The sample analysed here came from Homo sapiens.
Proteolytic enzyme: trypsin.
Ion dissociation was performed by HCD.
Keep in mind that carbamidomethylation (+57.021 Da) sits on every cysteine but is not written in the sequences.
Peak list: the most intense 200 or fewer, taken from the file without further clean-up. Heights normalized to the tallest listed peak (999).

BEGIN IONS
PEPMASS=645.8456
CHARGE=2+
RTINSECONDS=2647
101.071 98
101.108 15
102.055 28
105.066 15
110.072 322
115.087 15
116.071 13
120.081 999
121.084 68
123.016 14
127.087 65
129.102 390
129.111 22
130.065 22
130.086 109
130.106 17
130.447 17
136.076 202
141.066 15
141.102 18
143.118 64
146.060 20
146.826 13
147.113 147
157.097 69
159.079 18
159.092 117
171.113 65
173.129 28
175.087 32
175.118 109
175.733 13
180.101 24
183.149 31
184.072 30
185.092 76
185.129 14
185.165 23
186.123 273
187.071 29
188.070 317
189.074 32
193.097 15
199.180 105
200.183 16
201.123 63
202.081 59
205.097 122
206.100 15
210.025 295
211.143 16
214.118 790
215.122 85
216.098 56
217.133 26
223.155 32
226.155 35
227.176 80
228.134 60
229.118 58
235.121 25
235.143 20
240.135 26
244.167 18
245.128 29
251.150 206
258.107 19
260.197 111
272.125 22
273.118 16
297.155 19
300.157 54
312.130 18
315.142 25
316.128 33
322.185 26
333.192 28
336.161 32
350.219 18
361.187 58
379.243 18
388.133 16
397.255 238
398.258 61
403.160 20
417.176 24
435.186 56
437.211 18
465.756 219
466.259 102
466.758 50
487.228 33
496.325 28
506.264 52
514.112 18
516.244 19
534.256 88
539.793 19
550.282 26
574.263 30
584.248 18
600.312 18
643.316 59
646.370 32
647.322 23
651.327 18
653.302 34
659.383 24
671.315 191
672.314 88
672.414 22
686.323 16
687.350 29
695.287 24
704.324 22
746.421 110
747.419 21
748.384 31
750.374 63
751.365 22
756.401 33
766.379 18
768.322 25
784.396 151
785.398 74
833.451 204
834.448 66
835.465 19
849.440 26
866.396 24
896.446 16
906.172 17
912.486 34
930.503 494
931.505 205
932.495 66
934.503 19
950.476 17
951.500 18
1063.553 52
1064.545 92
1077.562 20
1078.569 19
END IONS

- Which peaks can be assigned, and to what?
  147.113 → y1 +K
260.197 → y2 +L
397.255 → y3 +H
496.325 → y4 +V
659.383 → y5 +Y
746.421 → y6 +S
833.451 → y7 +S
930.503 → y8 +P
465.756 → y8²⁺
1077.562 → y9 +F
214.118 → b2 +[Carbamyl]-GI
361.187 → b3 +F
129.102 → y1-H2O
130.086 → y1-NH3
379.243 → y3-H2O
912.486 → y8-H2O
186.123 → a2
333.192 → a3
157.097 → int. PS-CO
185.092 → int. PS
217.133 → int. FP-CO
223.155 → int. HL-CO
245.128 → int. FP
251.150 → int. HL
272.125 → int. PSS
350.219 → int. VHL
435.186 → int. PSSY
487.228 → int. SYVH
534.256 → int. PSSYV
671.315 → int. PSSYVH
101.108 → immonium K
110.072 → immonium H
120.081 → immonium F
136.076 → immonium Y
121.084 → immonium F+i
215.122 → b2+i
398.258 → y3+i
466.259 → y8²⁺+i
466.758 → y8²⁺+2i
672.314 → int. PSSYVH+i
747.419 → y6+i
834.448 → y7+i
931.505 → y8+i
1078.569 → y9+i

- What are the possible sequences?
  [Carbamyl]-GIFPSSYVHLK 99%

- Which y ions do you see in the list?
  y1, y2, y3, y4, y5, y6, y7, y8 and y9.

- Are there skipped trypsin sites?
  Zero.

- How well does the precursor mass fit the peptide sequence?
  The theoretical value, m/z 645.8457, yields a relative error of -0.1 ppm.

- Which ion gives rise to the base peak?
  The peak at m/z 120.081 comes from immonium F, that is, the immonium ion of phenylalanine.